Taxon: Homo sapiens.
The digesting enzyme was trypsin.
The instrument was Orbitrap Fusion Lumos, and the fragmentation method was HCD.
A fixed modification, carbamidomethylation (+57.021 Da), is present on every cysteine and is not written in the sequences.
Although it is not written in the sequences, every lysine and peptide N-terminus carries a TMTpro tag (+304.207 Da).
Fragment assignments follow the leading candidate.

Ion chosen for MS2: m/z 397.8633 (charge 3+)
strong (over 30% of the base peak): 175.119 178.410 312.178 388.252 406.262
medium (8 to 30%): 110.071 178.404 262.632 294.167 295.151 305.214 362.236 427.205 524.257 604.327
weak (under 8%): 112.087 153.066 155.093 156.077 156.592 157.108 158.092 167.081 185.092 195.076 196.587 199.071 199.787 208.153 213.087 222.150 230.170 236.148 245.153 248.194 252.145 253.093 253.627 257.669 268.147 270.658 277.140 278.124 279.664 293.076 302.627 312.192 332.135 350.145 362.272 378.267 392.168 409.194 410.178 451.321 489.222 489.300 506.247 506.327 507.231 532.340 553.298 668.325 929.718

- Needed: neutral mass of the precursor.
  Evaluating 3 × (m/z − 1.00728) gives 1190.568 Da.

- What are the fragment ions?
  {"y1": 175.12, "y2": 312.18, "y2 2+": 156.59, "y3": 427.21, "y4": 524.26, "y4 2+": 262.63, "b1": 406.26, "b2": 553.30, "b3": 668.33, "y1-H2O": 157.11, "y1-NH3": 158.09, "y2-H2O": 294.17, "y2-NH3": 295.15, "y3-H2O": 409.19, "y3-NH3": 410.18, "y4-H2O": 506.25, "y4-NH3": 507.23, "y4-H2O 2+": 253.63, "b2-CH4SO": 489.30, "b3-CH4SO": 604.33, "a1": 378.27, "internal DP-CO": 185.09, "internal DP": 213.09, "internal DH": 253.09, "internal PDH": 350.15, "imm H": 110.07, "imm R-NH3": 112.09, "tag ion": 305.21}

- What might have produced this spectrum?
  TM[+15.9949]DPDHR
Confidence: 99%